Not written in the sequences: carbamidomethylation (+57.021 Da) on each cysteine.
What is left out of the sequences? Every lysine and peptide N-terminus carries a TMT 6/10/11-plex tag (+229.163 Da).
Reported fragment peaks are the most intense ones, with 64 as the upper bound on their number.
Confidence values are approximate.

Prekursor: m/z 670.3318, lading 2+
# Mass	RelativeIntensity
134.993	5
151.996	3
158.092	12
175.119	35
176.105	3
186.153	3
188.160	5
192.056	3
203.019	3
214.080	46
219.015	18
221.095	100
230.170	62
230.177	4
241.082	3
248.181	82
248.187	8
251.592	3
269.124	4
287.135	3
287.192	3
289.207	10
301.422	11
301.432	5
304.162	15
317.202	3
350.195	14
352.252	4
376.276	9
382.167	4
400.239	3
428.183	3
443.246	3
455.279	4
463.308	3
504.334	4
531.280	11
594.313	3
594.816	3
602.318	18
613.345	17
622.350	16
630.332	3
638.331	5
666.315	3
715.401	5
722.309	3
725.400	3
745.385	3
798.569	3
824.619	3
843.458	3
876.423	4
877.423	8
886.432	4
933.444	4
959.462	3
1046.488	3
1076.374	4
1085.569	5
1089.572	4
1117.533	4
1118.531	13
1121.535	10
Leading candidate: SM(+15.99)MALQEER
Confidence: favoured
Runners-up: SMM(+15.99)ALQEER - outside chance
Protein match: Jouberin (Ahi1, Q8K3E5)
Residues: 399-407
Protein's organism: Mus musculus
Marked peaks (best match): 230.170 is cleaved tag; 175.119 is y_1; 602.318 is b_4-CH4SO; 304.162 is y_2; 158.092 is y_1-NH3; 531.280 is b_3-CH4SO; 289.207 is a_1; 715.401 is b_5-CH4SO; 638.331 is parent-CH4SO++; 876.423 is y_7; 745.385 is y_6; 959.462 is y_8-CH4SO; 317.202 is b_1; 287.135 is y_2-NH3; 843.458 is b_6-CH4SO; 666.315 is b_4; 400.239 is b_2-CH4SO

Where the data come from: The sample is from Mus musculus. The sample: run type: fraction series; material: hippocampus; time: 12 months of age; extract: RIPA-insoluble fraction (8 M urea, 2% SDS); tmt mix: wild type and N40K transgenic; fraction: 28. Digestion was done with trypsin. Measured on Q Exactive HF (HCD).